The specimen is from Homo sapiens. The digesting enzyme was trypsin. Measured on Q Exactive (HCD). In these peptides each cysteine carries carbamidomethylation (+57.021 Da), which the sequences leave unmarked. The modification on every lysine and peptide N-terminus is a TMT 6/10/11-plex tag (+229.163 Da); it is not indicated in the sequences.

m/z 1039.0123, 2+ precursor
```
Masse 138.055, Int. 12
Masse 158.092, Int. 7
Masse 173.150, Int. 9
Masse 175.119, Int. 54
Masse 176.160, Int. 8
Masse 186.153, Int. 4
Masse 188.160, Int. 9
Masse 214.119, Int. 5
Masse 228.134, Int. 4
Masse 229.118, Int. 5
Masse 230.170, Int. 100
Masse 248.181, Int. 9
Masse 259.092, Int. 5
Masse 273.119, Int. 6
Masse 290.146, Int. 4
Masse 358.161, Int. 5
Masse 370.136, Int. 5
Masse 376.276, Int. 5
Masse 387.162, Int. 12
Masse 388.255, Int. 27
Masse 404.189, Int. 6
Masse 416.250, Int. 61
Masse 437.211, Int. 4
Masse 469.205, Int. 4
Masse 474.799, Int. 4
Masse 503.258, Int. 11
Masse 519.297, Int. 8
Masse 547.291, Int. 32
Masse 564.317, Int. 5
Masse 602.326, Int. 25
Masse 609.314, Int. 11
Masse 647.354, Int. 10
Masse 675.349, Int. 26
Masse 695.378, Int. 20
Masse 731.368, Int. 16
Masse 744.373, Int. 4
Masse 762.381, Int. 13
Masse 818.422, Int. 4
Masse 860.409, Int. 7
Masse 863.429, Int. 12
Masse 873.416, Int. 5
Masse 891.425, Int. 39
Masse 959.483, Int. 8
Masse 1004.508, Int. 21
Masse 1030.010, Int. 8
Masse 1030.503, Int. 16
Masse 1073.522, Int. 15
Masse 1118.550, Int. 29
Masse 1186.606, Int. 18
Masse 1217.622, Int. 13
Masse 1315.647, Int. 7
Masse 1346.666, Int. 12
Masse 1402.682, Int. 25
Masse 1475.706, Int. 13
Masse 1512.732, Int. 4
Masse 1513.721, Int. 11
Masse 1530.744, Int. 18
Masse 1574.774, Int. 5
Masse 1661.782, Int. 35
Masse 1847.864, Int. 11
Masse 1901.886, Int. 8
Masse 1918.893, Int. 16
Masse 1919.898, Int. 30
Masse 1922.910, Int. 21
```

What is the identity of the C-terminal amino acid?
Residue: arginine (R).

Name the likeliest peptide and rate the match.
WMQSELNVEEVVNDR, probability 99%

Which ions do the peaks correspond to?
[(175.119, "y1"), (290.146, "y2"), (404.189, "y3"), (503.258, "y4"), (602.326, "y5"), (731.368, "y6"), (860.409, "y7"), (959.483, "y8"), (1073.522, "y9"), (1186.606, "y10"), (1315.647, "y11"), (1402.682, "y12"), (1530.744, "y13"), (1661.782, "y14"), (416.250, "b1"), (547.291, "b2"), (675.349, "b3"), (762.381, "b4"), (891.425, "b5"), (1004.508, "b6"), (1118.550, "b7"), (1217.622, "b8"), (1346.666, "b9"), (1475.706, "b10"), (1574.774, "b11"), (158.092, "y1-NH3"), (273.119, "y2-NH3"), (387.162, "y3-NH3"), (1512.732, "y13-H2O"), (1513.721, "y13-NH3"), (744.373, "b4-H2O"), (873.416, "b5-H2O"), (388.255, "a1"), (519.297, "a2"), (647.354, "a3"), (863.429, "a5"), (1030.010, "precursor-H2O^2"), (1030.503, "precursor-NH3^2"), (214.119, "internal NV"), (228.134, "internal LN"), (229.118, "internal VE"), (259.092, "internal EE"), (358.161, "internal VEE"), (230.170, "intact tag")]